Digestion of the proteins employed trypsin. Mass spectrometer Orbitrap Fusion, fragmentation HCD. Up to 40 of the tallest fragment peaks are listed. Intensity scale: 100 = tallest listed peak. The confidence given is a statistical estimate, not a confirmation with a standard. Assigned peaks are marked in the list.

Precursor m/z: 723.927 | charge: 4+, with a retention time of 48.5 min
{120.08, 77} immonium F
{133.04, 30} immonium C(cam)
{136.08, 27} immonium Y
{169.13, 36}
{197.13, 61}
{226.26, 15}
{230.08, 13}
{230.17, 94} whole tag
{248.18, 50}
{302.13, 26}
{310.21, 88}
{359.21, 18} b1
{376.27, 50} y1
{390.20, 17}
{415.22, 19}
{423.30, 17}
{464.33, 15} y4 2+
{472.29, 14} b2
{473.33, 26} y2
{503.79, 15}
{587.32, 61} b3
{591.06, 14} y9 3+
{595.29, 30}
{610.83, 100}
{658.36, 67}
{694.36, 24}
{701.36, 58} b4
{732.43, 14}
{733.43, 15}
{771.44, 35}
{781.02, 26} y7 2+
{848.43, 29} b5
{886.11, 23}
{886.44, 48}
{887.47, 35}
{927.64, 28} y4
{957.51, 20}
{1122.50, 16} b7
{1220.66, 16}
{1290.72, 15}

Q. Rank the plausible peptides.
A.
- [TMT6plex]-ELDNFC[Carbamidomethyl]NPIIYK[TMT6plex]PK[TMT6plex]PK[TMT6plex]	0.99